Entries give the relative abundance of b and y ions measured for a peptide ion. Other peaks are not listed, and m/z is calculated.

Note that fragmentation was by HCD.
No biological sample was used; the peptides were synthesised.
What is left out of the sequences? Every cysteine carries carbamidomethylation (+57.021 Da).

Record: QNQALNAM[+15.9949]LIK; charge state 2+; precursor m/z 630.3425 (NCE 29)
147.113,36 = y1
243.109,47 = b2
260.197,21 = y2
371.167,20 = b3
373.281,16 = y3
442.204,9 = b4
509.292,5 = y9(2+)
520.316,12 = y4
555.289,3 = b5
566.313,3 = y10(2+)
591.353,33 = y5
705.396,100 = y6
818.480,84 = y7
889.518,75 = y8
1017.576,34 = y9
1131.619,6 = y10

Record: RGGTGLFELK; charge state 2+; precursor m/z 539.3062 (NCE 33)
147.113,35 = y1
260.197,35 = y2
271.656,1 = b6(2+)
345.190,3 = b7(2+)
389.239,4 = y3
409.711,1 = b8(2+)
429.220,5 = b5
536.308,3 = y4
542.305,38 = b6
689.373,32 = b7
818.416,100 = b8
921.504,2 = y9
931.500,18 = b9

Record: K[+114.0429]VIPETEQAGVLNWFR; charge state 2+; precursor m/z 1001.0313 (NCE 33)
175.119,3 = y1
322.187,2 = y2
342.214,15 = b2
455.298,42 = b3
508.267,3 = y3
622.310,4 = y4
681.393,1 = b5
735.394,6 = y5
773.886,8 = y13(2+)
830.428,3 = y14(2+)
834.462,2 = y6
891.484,10 = y7
962.521,9 = y8
1090.579,9 = y9
1110.579,1 = b9
1219.622,6 = y10
1320.670,11 = y11
1449.712,4 = y12
1546.765,100 = y13
1659.849,14 = y14
1758.917,1 = y15

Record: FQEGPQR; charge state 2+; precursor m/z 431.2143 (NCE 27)
175.119,5 = y1
229.130,2 = y4(2+)
276.134,32 = b2
303.178,1 = y2
357.680,5 = y6(2+)
400.230,6 = y3
405.177,5 = b3
457.252,39 = y4
586.294,100 = y5
714.353,12 = y6

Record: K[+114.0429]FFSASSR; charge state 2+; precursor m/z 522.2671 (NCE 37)
175.119,14 = y1
262.151,2 = y2
349.183,6 = y3
390.214,4 = b2
420.220,11 = y4
507.252,40 = y5
537.282,5 = b3
624.314,1 = b4
654.321,100 = y6
801.389,53 = y7

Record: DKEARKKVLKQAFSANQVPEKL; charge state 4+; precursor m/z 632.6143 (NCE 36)
132.102,3 = y1
243.650,14 = y4(2+)
244.129,5 = b2
260.197,53 = y2
373.172,2 = b3
389.239,10 = y3
428.754,4 = b7(2+)
442.273,2 = b11(3+)
465.953,4 = b12(3+)
478.288,4 = b8(2+)
486.292,100 = y4
514.975,4 = b13(3+)
534.830,5 = b9(2+)
543.986,4 = b14(3+)
567.665,8 = b15(3+)
585.361,16 = y5
598.877,5 = b10(2+)
600.684,2 = y16(3+)
605.679,17 = b16(3+)
648.366,7 = b17(3+)
662.907,6 = b11(2+)
681.388,1 = b18(3+)
695.416,1 = y18(3+)
698.425,10 = b12(2+)
713.419,3 = y6
728.405,3 = b6
771.959,8 = b13(2+)
786.941,2 = y14(2+)
815.475,8 = b14(2+)
827.462,5 = y7
850.994,18 = b15(2+)
856.500,3 = b7
898.499,2 = y8
900.523,3 = y16(2+)
908.015,16 = b16(2+)
955.568,3 = b8
972.045,12 = b17(2+)
985.531,2 = y9
1021.579,1 = b18(2+)
1068.652,2 = b9
1196.747,1 = b10

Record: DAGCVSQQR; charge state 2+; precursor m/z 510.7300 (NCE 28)
175.119,11 = y1
187.071,29 = b2
244.093,9 = b3
303.178,11 = y2
389.187,11 = y6(2+)
404.123,11 = b4
417.698,32 = y7(2+)
518.268,100 = y4
617.337,89 = y5
777.367,10 = y6
834.389,49 = y7

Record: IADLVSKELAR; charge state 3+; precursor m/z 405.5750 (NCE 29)
175.119,1 = y1
185.128,10 = b2
246.156,2 = y2
300.155,38 = b3
352.208,9 = y6(2+)
359.240,3 = y3
401.743,13 = y7(2+)
413.239,3 = b4
458.285,12 = y8(2+)
515.798,12 = y9(2+)
551.317,27 = y10(2+)
616.378,16 = y5
703.410,100 = y6
802.478,35 = y7
915.562,4 = y8

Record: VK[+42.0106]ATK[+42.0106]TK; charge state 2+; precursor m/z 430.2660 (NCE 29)
147.113,9 = y1
248.160,8 = y2
270.181,2 = b2
341.218,7 = b3
418.266,9 = y3
442.266,2 = b4
519.314,36 = y4
590.351,100 = y5

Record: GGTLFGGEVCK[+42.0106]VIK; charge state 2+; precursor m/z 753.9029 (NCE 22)
147.113,9 = y1
216.098,9 = b3
260.197,8 = y2
329.182,18 = b4
359.265,3 = y3
476.250,24 = b5
516.281,1 = y9(2+)
529.371,3 = y4
533.272,5 = b6
589.816,16 = y10(2+)
646.358,12 = y11(2+)
689.401,18 = y5
696.881,3 = y12(2+)
719.336,6 = b8
788.470,17 = y6
818.404,6 = b9
917.512,7 = y7
974.534,26 = y8
1031.555,100 = y9
1148.541,3 = b11
1178.624,68 = y10
1247.609,5 = b12
1291.708,1 = y11
1360.693,9 = b13

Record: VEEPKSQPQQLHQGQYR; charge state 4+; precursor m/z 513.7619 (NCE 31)
175.119,33 = y1
229.118,40 = b2
338.182,6 = y2
358.161,3 = b3
394.694,22 = y6(2+)
418.883,4 = y10(3+)
451.236,8 = y7(2+)
466.241,6 = y3
515.265,4 = y8(2+)
523.262,38 = y4
533.278,20 = y13(3+)
565.629,53 = y14(3+)
579.294,4 = y9(2+)
627.821,100 = y10(2+)
651.321,46 = y5
651.657,15 = y16(3+)
691.850,4 = y11(2+)
735.366,36 = y12(2+)
788.380,38 = y6
799.413,17 = y13(2+)
847.940,17 = y14(2+)
901.464,16 = y7
1029.522,12 = y8

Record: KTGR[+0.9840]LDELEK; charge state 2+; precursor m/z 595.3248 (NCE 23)
147.113,63 = y1
230.150,22 = b2
276.155,25 = y2
389.239,29 = y3
518.282,54 = y4
531.277,13 = y9(2+)
633.309,21 = y5
672.367,44 = b6
746.393,47 = y6
801.410,22 = b7
914.494,24 = b8
960.500,43 = y8
1043.537,57 = b9
1061.547,100 = y9

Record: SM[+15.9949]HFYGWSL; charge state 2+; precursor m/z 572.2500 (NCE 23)
132.102,28 = y1
219.134,100 = y2
372.134,3 = b3
405.213,3 = y3
462.235,2 = y4
463.187,21 = b7(2+)
506.703,43 = b8(2+)
519.202,11 = b4
625.298,2 = y5
682.265,15 = b5
739.287,18 = b6
909.425,2 = y7
925.366,85 = b7
1012.398,29 = b8